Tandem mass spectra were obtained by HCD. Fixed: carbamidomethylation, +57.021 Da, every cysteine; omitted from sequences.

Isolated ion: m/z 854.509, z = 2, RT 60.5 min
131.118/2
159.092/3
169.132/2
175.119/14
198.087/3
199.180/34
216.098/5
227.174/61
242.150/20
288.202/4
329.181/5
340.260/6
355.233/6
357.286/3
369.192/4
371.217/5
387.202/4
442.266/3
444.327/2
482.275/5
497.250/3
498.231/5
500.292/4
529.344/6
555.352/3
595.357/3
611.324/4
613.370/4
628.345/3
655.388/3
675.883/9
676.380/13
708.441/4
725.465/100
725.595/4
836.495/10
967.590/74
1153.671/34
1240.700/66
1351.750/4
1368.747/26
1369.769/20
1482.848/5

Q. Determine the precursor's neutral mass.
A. 1707.003 Da, the result of (m/z minus 1.00728) times 2.

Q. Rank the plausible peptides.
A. LLIQSWLEPVQLLR
Confidence: 0.99

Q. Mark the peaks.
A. 159.092 -> imm. W; 175.119 -> y1; 198.087 -> int(QS-H2O); 199.180 -> a2; 216.098 -> int(QS); 227.174 -> b2; 242.150 -> int(IQ); 288.202 -> y2; 329.181 -> int(IQS); 340.260 -> b3; 355.233 -> int(LIQ); 369.192 -> int(SWL-H2O); 387.202 -> int(SWL); 442.266 -> int(LIQS); 529.344 -> y4; 555.352 -> b5; 675.883 -> y11-H2O++; 676.380 -> y11-H2O++ 13C; 708.441 -> y6-NH3; 725.465 -> y6; 836.495 -> b7-H2O; 967.590 -> y8; 1153.671 -> y9; 1240.700 -> y10